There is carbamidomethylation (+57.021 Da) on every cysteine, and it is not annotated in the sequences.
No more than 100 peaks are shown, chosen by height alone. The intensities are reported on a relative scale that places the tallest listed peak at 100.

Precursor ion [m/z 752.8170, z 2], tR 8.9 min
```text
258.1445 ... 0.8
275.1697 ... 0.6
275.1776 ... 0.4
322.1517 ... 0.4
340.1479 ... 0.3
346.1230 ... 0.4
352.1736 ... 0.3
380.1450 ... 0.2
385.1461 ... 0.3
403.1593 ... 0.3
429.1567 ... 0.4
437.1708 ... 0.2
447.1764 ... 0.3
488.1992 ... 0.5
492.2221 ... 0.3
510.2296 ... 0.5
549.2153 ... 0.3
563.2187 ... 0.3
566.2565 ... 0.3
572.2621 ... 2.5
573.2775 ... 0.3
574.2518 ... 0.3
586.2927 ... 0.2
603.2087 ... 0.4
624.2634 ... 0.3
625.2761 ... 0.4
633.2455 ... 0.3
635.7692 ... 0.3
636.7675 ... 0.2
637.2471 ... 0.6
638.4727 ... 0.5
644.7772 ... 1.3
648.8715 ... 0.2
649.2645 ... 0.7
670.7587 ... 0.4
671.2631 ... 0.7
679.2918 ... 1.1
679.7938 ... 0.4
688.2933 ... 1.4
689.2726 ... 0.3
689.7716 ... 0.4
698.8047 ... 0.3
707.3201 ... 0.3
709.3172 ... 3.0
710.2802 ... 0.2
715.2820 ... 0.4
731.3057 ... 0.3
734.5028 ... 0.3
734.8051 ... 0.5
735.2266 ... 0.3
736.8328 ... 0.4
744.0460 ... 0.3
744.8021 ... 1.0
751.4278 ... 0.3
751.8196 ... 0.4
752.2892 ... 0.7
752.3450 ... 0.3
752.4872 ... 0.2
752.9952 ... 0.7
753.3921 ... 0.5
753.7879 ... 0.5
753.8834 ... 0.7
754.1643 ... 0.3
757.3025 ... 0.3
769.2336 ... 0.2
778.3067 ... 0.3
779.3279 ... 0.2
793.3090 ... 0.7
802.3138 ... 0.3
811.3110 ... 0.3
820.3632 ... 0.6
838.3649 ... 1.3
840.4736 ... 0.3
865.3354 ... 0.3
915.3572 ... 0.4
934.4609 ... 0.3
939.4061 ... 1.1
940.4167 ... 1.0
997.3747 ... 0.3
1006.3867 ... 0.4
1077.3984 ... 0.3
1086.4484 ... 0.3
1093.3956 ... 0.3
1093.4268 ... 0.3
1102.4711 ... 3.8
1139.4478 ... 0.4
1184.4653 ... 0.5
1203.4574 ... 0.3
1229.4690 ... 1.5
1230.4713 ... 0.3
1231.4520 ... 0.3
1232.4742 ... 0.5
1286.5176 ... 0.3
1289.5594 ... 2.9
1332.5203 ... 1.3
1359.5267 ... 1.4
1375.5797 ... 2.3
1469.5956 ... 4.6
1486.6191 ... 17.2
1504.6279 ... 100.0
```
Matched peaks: 275.1697 y2 +QK, 572.2621 y4 +CH, 709.3172 y5 +H, 838.3649 y6 +E, 939.4061 y7 +T, 1102.4711 y8 +Y, 644.7772 y9^2+ +W, 1375.5797 y10 +S, 688.2933 y10^2+, 403.1593 b3 +ESW, 1093.3956 b8, 258.1445 y2-17, 635.7692 y9-18^2+, 679.2918 y10-18^2+, 385.1461 b3-18, 649.2645 b5-18, 778.3067 b6-18, 915.3572 b7-18, 670.7587 b10-18^2+, 1504.6279 precursor, 679.7938 y10-18^2+ isotope, 940.4167 y7 isotope
First choice: ESWYTEHCHQK (0.90)
Modified residues: only the fixed ones
Formula: C65H89N19O21S
Monoisotopic mass: 1503.6201 Da
Error: -0.4 ppm
Backbone bonds with an ion: 9 of 10
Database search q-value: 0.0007
Neutral mass: 1503.619 Da
Order not shown by the fragments: Q10-K11

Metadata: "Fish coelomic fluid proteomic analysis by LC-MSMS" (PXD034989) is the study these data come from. Recorded for this sample: organism: Oncorhynchus mykiss. Digestion was done with trypsin. These spectra were measured on timsTOF Pro.